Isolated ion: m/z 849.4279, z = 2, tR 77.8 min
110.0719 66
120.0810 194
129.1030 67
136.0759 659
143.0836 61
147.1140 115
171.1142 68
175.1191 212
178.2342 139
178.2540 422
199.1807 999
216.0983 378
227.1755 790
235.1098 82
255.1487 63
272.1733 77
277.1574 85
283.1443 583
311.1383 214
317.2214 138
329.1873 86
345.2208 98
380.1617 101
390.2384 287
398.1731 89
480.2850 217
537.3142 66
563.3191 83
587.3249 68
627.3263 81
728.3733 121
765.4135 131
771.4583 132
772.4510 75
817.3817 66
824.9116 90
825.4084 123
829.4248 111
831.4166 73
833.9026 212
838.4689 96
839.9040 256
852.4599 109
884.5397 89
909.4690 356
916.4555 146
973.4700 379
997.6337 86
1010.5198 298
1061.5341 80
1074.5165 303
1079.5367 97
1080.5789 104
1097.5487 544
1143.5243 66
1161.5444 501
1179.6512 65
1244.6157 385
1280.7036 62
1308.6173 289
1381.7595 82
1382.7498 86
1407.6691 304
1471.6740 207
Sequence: LIYFSTGSTTM(ox)YGLK
Certainty: 99%
Mass error: +1.8 ppm
Cleavages seen: 12 of 14
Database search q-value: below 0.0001
Taxon: Moorella thermoacetica
Order taken from the database: G13-L14
Ions assigned:
F immonium 120.0810
y_1-18 129.1030
Y immonium 136.0759
y_1 147.1140
int(GL) 171.1142
a_2 199.1807
b_2 227.1755
int(FS) 235.1098
int(IY) 277.1574
int(YF-28) 283.1443
int(YF) 311.1383
y_3 317.2214
int(YFS-18) 380.1617
b_3 390.2384
int(YFS) 398.1731
y_4 480.2850
b_4 537.3142
y_5-64 563.3191
y_5 627.3263
y_6 728.3733
y_7 829.4248
y_9-64 909.4690
y_8 916.4555
y_9 973.4700
y_10-64 1010.5198
y_10 1074.5165
y_11-64 1097.5487
y_11-18 1143.5243
y_11 1161.5444
y_12 1308.6173
y_13 1471.6740

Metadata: Species sampled: Moorella thermoacetica ATCC 39073. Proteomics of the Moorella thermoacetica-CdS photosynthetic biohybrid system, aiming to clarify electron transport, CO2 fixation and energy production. Experimental condition: strain: ATCC 39073. Protease used: trypsin. Tandem mass spectra were obtained on Orbitrap Fusion Lumos by means of HCD fragmentation.